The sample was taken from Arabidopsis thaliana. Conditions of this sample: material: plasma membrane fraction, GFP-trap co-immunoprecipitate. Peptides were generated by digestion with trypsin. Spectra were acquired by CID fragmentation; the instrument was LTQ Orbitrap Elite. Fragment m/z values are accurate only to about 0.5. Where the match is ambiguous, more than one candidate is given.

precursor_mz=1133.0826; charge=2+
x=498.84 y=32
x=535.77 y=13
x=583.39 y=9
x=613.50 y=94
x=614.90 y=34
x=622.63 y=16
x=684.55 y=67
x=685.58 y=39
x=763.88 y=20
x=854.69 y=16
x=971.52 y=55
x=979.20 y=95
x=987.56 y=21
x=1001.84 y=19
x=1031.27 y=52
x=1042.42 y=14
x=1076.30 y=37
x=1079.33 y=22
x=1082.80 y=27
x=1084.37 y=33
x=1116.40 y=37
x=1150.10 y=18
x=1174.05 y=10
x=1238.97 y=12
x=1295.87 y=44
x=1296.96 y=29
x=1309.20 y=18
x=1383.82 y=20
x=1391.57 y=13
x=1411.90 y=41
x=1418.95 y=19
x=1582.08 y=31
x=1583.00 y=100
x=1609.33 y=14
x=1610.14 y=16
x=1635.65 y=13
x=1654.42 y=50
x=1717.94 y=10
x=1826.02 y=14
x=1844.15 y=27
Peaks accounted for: 613.50 y5, 1295.87 y11, 1582.08 y14, 583.39 b5, 1418.95 b13, 1826.02 y16-17, 684.55 y6 or b6, 1296.96 y11+i
Match: VPIIC(cam)TGNDFSTLYAPLIRD
Reliability: speculative
Alternative assignments: none
Measured neutral mass: 2264.151 Da